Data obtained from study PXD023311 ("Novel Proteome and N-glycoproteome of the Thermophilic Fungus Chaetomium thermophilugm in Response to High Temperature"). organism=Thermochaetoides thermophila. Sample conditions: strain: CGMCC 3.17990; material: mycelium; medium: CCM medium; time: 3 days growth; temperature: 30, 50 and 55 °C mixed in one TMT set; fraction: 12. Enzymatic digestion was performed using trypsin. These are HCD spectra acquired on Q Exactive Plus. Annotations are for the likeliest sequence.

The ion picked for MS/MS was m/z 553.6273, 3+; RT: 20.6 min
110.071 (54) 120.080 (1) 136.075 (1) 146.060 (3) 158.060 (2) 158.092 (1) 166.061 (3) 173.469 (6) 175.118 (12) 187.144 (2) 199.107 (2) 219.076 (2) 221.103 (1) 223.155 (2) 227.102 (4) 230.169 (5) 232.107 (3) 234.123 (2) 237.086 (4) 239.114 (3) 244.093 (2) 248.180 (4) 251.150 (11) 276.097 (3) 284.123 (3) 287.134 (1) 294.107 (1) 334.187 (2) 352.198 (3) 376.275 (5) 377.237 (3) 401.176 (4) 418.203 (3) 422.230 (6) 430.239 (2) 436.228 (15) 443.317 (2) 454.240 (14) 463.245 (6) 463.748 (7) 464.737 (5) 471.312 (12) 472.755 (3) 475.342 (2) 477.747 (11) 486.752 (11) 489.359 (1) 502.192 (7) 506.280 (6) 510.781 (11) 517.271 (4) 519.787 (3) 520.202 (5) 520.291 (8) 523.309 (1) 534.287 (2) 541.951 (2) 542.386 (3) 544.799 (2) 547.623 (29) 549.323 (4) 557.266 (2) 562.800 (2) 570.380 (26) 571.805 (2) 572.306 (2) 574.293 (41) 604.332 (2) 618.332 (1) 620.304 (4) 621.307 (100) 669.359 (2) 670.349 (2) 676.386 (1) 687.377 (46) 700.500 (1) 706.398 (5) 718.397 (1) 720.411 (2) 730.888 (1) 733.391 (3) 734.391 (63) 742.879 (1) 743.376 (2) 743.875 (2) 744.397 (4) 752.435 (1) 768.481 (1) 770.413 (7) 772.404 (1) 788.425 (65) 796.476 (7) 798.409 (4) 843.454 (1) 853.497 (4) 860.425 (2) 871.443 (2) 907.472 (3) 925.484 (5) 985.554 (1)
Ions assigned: 110.07 imm. H; 120.08 imm. F; 158.09 y1-NH3; 175.12 y1; 221.10 int. HT-H2O; 223.16 int. LH-CO; 230.17 cleaved tag; 239.11 int. HT; 244.09 int. NE; 251.15 int. LH; 287.13 y2-NH3; 334.19 int. LHT-H2O; 352.20 int. LHT; 377.24 b1; 401.18 y3-NH3; 418.20 y3; 436.23 b5++; 454.24 y8-H2O++; 463.25 y8++; 463.75 y8++ 13C; 477.75 b6-H2O++; 486.75 b6++; 506.28 b2; 510.78 y9-H2O++; 517.27 y4; 519.79 y9++; 534.29 b7-H2O++; 547.62 precursor-H2O+++; 557.27 y5-NH3; 562.80 b8-H2O++; 571.81 b8++; 572.31 b8++ 13C; 574.29 y5; 621.31 b3; 670.35 y6-NH3; 687.38 y6; 706.40 a4; 734.39 b4; 742.88 b11++; 743.38 b11++ 13C; 743.88 b11++ 13C2; 770.41 y7-H2O; 788.43 y7; 843.45 a5; 871.44 b5; 907.47 y8-H2O; 925.48 y8
Rank 1: [+229.1629]-FEDLHTLGVNER
Estimated confidence: almost certain
Not ruled out: nothing close
Elemental formula: C70[13C]4H116N19[15N]O23
Error: -1.6 ppm
Cleavages seen: 10 of 11
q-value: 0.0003
Protein: ATP-dependent RNA helicase (CTHT_0033080, G0S5I5)
Measured neutral mass: 1657.860 Da
Order not fixed by the main ion series: N10-E11